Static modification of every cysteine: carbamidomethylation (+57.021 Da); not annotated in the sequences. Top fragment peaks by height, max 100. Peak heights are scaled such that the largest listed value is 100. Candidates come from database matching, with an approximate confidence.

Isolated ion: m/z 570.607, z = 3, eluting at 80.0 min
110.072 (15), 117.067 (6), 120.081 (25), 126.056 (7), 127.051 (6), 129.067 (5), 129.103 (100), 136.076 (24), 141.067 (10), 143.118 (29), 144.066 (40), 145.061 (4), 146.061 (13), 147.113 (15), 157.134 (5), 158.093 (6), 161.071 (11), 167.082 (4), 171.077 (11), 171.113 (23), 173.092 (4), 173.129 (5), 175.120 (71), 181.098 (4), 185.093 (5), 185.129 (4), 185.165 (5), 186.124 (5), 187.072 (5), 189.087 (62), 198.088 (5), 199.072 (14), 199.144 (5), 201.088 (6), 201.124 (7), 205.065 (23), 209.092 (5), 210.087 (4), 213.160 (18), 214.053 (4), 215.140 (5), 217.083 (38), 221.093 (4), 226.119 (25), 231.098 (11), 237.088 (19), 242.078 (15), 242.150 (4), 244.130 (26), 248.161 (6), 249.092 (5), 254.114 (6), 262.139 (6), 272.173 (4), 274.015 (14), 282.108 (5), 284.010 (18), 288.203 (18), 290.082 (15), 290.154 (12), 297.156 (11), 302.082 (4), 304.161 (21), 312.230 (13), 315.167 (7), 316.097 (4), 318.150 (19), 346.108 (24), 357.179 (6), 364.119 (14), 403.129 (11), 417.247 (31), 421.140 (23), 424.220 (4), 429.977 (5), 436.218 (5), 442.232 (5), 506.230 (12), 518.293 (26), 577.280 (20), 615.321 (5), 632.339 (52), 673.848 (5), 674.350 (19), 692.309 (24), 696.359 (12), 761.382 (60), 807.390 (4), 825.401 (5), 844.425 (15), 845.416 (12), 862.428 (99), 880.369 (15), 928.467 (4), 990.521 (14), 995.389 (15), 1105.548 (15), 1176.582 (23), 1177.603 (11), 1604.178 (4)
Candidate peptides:
1. DTM[Oxidation]GIADKTENTLER (99%)
From protein: PHD finger protein 3 (PHF3, Q92576); Position in protein: 379-393; Species: Homo sapiens; Observed mass: 1708.799 Da
Annotated peaks: {"y_7": 862.428, "y_1": 175.120, "a_2": 189.087, "y_6": 761.382, "y_5": 632.339, "b_2": 217.083, "y_3": 417.247, "internal GI-CO": 143.118, "y_4": 518.293, "internal DK": 244.130, "b_3-H2O": 346.108, "internal M[Oxidation]G": 205.065, "y_10": 1176.582, "b_4": 421.140, "internal GI": 171.113, "y_2": 304.161, "internal M[Oxidation]GI": 318.150, "y_9": 1105.548, "y_7-H2O": 844.425, "y_8": 990.521, "b_3": 364.119, "b_2-H2O": 199.072, "internal TE": 231.098, "b_4-H2O": 403.129, "internal ADK": 315.167, "internal GIAD": 357.179, "y_1-NH3": 158.093, "internal AD": 187.072, "internal TL": 215.140, "internal IA-CO": 157.134, "y_5-NH3": 615.321, "y_12++": 673.848, "internal TM[Oxidation]": 249.092, "internal IA": 185.129, "internal GIA": 242.150}

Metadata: Source species: Homo sapiens. Recorded for this sample: strain: HEK293T; material: cells; method: Q Exactive, data-dependent MS/MS. Peptides were generated by digestion with trypsin. Ion dissociation was performed by HCD.